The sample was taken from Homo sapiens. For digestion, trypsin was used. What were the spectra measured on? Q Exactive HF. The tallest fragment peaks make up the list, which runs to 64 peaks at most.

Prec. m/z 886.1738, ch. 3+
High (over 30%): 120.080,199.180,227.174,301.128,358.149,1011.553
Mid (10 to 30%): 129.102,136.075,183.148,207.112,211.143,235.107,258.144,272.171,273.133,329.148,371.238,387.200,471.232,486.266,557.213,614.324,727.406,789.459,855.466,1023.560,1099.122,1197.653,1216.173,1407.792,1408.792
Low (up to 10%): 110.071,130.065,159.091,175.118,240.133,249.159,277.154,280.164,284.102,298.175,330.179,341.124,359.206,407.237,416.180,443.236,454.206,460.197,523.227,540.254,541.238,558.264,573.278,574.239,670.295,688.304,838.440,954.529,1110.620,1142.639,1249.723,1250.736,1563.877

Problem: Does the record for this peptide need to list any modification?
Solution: No.

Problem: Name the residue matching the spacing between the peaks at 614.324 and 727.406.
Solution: With a residue mass of 113.084, leucine or isoleucine (L/I) matches the gap of 113.082.

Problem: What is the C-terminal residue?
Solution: Arginine (R).

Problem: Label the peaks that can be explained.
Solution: 199.180 = a2; 227.174 = b2; 120.080 = imm. F; 1011.553 = y9; 1408.792 = y13 isotope; 272.171 = y2; 1407.792 = y13; 371.238 = y3; 855.466 = y7; 727.406 = y6; 614.324 = y5; 1197.653 = y11; 486.266 = y4; 1250.736 = b12 isotope; 1563.877 = y15; 1249.723 = b12; 280.164 = int. PLS-H2O; 110.071 = imm. H; 175.118 = y1; 954.529 = y8; 1110.620 = y10; 407.237 = int. VHLG; 298.175 = int. PLS; 838.440 = y7-NH3

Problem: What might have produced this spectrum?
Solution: LLFSPSVVHLGVPLSVGVQLQDVPR (very high, 99%)

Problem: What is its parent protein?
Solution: Complement C4-A (C4A, P0C0L4), residues 24 to 48; the same sequence is also encoded elsewhere (other genes: 1).

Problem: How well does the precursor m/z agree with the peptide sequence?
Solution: Calculation gives m/z 886.1777, hence an error of -4.4 ppm.